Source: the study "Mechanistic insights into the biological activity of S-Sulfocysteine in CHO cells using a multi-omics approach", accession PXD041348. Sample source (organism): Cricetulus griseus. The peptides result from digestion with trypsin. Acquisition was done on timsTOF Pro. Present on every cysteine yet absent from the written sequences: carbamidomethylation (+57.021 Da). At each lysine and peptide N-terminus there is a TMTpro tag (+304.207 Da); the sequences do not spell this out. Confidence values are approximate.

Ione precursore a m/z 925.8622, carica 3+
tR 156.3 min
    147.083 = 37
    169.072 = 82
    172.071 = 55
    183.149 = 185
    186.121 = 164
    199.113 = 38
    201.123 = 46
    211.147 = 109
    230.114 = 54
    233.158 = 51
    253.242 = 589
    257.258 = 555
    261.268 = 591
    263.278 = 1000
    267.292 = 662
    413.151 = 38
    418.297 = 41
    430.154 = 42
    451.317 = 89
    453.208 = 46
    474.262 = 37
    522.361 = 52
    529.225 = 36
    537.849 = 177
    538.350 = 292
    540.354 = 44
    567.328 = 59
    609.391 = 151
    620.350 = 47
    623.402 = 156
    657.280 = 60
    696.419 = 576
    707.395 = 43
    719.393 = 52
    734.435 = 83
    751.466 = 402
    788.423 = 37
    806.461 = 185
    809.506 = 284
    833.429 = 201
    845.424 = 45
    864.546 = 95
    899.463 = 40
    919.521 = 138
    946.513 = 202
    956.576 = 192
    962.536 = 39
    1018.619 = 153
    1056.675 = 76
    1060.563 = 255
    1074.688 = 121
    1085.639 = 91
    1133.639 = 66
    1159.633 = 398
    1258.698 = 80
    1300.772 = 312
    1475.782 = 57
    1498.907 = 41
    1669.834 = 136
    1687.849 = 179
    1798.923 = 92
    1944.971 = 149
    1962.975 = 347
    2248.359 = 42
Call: ISDSVLVDINDPEPLIQTAK
ID confidence: 0.99
Modifications: only the fixed ones; Calculated mass: 2774.5563 Da; Precursor error: +3.1 ppm; Matched intensity: 21%; Backbone bonds with an ion: 14 of 19; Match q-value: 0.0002; Protein match: T-complex protein 1 subunit epsilon (Cct5, G3H7K5); Residues: 151-170; Measured neutral mass: 2774.565 Da; Order not fixed by the main ion series: S2-D3, L6-V7, I9-D11, P12-E13
Interpreted peaks:
b1	418.297
y1	451.317
y2	522.361
y7(2+)	537.849
b3	620.350
y3	623.402
b4	707.395
y4-NH3	734.435
y4	751.466
b5	806.461
y5	864.546
b7	1018.619
y7-H2O	1056.675
y7	1074.688
b8	1133.639
y9	1300.772
b11	1475.782
b14	1798.923
Probably mixed in: LGEDNINVVEGNEQFISASK [z=3] - y2 538.350, y3 609.391, y4 696.419, b4 719.393, y5 809.506, b5 833.429, b6 946.513, y6 956.576, b7 1060.563, b8 1159.633, b9 1258.698, b13 1687.849, b15 1962.975